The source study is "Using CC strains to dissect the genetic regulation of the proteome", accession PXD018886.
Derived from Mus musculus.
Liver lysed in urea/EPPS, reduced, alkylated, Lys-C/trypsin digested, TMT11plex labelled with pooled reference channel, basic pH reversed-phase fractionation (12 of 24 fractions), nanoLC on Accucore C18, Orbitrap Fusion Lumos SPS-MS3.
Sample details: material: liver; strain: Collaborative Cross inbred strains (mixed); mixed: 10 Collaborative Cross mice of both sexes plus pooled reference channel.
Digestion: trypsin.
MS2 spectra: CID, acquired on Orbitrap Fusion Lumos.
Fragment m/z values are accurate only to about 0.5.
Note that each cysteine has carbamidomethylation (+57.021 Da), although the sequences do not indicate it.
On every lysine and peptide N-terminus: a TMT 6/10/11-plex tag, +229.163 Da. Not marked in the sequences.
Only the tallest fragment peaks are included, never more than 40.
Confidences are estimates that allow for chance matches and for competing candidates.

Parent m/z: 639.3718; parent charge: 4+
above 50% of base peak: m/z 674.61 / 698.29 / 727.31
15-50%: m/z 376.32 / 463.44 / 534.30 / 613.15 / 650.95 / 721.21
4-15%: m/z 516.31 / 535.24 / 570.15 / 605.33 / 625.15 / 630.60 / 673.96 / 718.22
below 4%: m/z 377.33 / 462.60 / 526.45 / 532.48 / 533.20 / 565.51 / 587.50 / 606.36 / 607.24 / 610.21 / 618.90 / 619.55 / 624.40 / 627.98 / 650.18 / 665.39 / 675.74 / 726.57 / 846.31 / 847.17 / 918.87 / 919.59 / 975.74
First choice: QGMKPEHAGSLIELAASK 99%
PTMs: only the fixed ones
Molecular formula: C104[13C]12H195N26[15N]3O32S
Monoisotopic mass: 2553.4557 Da
Precursor error: +0.9 ppm
Share of listed intensity explained: 86%
Bond coverage: 6 of 17
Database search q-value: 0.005
Protein match: E3 ubiquitin-protein ligase UBR4 (Ubr4, A2AN08)
Protein's organism: Mus musculus
Neutral mass: 2553.458 Da
Assignments: b15+++ (674.61); b9++ or b16+++ (698.29); b17+++ (727.31); b14+++ (650.95); b13+++ (613.15); y2 (463.44); y3 (534.30); y1 (376.32); b17-H2O+++ (721.21); b12+++ (570.15); y4 (605.33); y3-H2O (516.31); y3 isotope (535.24); b13++ (918.87); b14++ (975.74); y1 isotope (377.33); y4 isotope (606.36)